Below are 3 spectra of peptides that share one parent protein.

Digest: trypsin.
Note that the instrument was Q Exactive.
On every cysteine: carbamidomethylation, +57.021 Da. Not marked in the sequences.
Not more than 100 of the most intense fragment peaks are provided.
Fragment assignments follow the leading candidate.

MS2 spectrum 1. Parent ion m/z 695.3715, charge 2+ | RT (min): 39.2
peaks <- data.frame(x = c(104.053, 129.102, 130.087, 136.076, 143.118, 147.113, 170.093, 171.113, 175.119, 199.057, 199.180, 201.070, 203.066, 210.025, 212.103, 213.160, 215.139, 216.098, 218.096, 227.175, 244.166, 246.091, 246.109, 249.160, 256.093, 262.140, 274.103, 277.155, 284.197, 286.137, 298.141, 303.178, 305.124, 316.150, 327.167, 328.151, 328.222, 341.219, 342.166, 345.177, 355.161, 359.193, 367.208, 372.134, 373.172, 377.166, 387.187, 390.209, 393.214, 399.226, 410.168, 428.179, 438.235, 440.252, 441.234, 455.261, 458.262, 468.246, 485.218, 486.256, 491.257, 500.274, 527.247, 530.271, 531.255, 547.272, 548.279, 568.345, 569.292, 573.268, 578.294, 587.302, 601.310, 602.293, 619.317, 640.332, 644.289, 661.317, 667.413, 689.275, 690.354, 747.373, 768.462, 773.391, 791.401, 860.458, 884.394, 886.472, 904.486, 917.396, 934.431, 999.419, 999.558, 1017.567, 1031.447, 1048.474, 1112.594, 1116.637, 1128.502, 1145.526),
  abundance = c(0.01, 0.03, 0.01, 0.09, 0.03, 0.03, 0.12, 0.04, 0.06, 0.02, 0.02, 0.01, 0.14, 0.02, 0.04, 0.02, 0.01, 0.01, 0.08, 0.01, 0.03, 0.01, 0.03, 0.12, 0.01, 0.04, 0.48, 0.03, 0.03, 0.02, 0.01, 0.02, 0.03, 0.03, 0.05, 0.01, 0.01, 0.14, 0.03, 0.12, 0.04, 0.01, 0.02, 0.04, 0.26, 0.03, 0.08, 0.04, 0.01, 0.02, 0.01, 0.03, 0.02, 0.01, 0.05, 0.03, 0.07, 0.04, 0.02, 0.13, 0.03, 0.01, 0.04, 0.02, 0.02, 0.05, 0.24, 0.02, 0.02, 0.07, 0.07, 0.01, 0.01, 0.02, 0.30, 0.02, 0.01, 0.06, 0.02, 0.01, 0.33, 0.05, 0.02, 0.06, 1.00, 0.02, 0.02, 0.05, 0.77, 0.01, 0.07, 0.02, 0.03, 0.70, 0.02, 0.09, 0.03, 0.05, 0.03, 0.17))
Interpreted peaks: 143.12 (int. AV-CO); 171.11 (int. AV); 175.12 (y1); 199.18 (int. LI-CO); 203.07 (b2); 213.16 (int. VL); 215.14 (int. IT); 216.10 (int. SQ); 227.18 (int. LI); 246.11 (a3); 256.09 (b3-H2O); 274.10 (b3); 284.20 (int. AVL); 303.18 (y2); 328.22 (int. LIT); 345.18 (a4); 355.16 (b4-H2O); 373.17 (b4); 390.21 (y3); 399.23 (int. DAVL); 458.26 (a5); 468.25 (b5-H2O); 486.26 (b5); 491.26 (y4); 530.27 (y5-H2O); 531.26 (y5-NH3); 548.28 (y5); 601.31 (y6-H2O); 602.29 (y6-NH3); 619.32 (y6); 690.35 (y7); 773.39 (y8-H2O); 791.40 (y8); 886.47 (y9-H2O); 904.49 (y9); 999.56 (y10-H2O); 1017.57 (y10); 1116.64 (y11)
Interpretation: SDAVLITAAGTSQR
Posterior probability: 99%
Apparently also in the isolation window: YIENTTVINPPK, charge 2, m/z 694.87; its peaks: 147.11 (y1); 244.17 (y2); 277.16 (b2); 341.22 (y3); 455.26 (y4); 568.35 (y5); 667.41 (y6); 768.46 (y7); 1112.59 (y10)

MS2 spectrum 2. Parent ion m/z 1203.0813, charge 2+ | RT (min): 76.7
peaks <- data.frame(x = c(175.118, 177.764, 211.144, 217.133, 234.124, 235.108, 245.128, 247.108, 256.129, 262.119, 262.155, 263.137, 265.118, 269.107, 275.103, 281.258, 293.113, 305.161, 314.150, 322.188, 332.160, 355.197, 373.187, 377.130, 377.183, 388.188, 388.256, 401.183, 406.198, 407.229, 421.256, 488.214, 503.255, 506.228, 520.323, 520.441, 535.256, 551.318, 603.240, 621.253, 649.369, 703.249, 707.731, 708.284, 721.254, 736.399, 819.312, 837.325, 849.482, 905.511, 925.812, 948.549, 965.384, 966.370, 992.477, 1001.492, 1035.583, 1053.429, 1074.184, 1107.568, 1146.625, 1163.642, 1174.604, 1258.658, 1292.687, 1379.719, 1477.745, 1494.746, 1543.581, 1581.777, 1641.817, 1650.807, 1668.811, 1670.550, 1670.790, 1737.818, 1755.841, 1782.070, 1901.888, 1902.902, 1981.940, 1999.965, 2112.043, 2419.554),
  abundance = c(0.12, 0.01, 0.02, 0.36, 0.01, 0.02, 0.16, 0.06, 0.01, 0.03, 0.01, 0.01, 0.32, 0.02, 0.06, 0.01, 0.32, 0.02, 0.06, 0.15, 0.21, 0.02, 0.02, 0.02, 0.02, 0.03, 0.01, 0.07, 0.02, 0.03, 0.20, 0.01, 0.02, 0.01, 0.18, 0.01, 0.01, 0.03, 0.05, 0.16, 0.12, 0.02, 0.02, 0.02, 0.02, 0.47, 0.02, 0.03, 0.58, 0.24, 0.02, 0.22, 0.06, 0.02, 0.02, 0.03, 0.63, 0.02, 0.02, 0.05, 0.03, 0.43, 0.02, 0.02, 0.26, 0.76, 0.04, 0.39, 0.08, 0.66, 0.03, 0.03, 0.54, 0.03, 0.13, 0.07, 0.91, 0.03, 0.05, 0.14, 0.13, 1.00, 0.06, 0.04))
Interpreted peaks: 175.12 (y1); 211.14 (int. LP); 217.13 (int. PF-CO); 235.11 (int. FS); 245.13 (int. PF); 265.12 (a2); 275.10 (b2-H2O); 293.11 (b2); 305.16 (y2-NH3); 314.15 (int. PFS-H2O); 322.19 (y2); 332.16 (int. PFS); 377.13 (int. SSSD); 388.19 (b3-H2O); 406.20 (b3); 421.26 (y3); 503.26 (b4); 506.23 (int. PFSSS); 520.32 (y4); 621.25 (int. PFSSSD); 649.37 (y5); 736.40 (y6); 849.48 (y7); 948.55 (y8); 1035.58 (y9); 1146.63 (y10-NH3); 1163.64 (y10); 1292.69 (y11); 1379.72 (y12); 1494.75 (y13); 1581.78 (y14); 1650.81 (y15-H2O); 1668.81 (y15); 1737.82 (y16-H2O); 1755.84 (y16); 1902.90 (y17); 1981.94 (y18-H2O); 1999.97 (y18)
Interpretation: EYLPFSSSDSEQSVLSEVVFR
Posterior probability: 99%
Apparently also in the isolation window: VYNFAGLYEQISDPSAVYAGIK, charge 2, m/z 1203.11; its peaks: 263.14 (b2); 377.18 (b3); 388.26 (y4); 551.32 (y5); 905.51 (y9); 1107.57 (y11); 1477.75 (y14)

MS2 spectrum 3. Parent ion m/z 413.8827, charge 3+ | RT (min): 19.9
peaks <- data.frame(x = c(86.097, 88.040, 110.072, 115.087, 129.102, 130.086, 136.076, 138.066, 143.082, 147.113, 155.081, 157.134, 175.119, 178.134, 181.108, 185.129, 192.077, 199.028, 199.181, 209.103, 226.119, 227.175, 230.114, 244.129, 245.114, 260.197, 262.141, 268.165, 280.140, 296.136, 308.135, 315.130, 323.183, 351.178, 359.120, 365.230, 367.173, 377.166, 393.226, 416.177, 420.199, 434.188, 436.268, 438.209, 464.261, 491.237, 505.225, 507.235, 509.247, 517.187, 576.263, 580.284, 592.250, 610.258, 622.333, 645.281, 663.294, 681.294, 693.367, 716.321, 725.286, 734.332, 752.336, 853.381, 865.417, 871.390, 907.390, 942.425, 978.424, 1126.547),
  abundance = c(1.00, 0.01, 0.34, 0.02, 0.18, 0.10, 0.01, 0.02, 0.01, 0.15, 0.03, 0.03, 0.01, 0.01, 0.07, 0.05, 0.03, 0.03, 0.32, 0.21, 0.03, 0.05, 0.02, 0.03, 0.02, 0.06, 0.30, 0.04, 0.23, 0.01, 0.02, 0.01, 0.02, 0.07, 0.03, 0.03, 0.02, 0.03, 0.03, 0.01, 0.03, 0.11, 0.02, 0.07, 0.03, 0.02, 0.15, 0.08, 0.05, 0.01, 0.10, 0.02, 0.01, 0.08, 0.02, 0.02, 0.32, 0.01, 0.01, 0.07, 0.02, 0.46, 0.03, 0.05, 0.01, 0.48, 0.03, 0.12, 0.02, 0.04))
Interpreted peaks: 86.10 (imm(L/I)); 88.04 (imm(D)); 110.07 (imm(H)); 115.09 (int. AA-CO); 129.10 (y1-H2O); 130.09 (y1-NH3); 143.08 (int. AA); 147.11 (y1); 157.13 (int. LA-CO); 181.11 (int. AH-CO); 185.13 (int. LA); 199.18 (a2); 209.10 (int. AH); 227.18 (b2); 230.11 (int. ASA); 244.13 (y2-H2O); 245.11 (y2-NH3); 262.14 (y2); 280.14 (int. AAH); 296.14 (int. HAS); 315.13 (int. AAGD); 351.18 (int. AAHA); 359.12 (int. AGDD); 367.17 (int. AHAS); 377.17 (y3); 393.23 (int. LAAH); 416.18 (y4-H2O); 434.19 (y4); 505.23 (y5); 507.24 (y11 2+); 576.26 (y6); 645.28 (y7-H2O); 663.29 (y7); 716.32 (y8-H2O); 734.33 (y8); 853.38 (y9-H2O); 871.39 (y9); 942.43 (y10); 1126.55 (y12)
Interpretation: LLAAHASAAGDDK
Posterior probability: 99%

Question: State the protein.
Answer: 2-C-methyl-D-erythritol 4-phosphate cytidylyltransferase (FUT82_12315, A0A0B7GS23, Treponema phagedenis).

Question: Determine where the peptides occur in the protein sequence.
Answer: SDAVLITAAGTSQR (2-15), EYLPFSSSDSEQSVLSEVVFR (22-42), LLAAHASAAGDDK (183-195).

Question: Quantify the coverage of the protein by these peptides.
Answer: Coverage = 48/231 residues = 21%.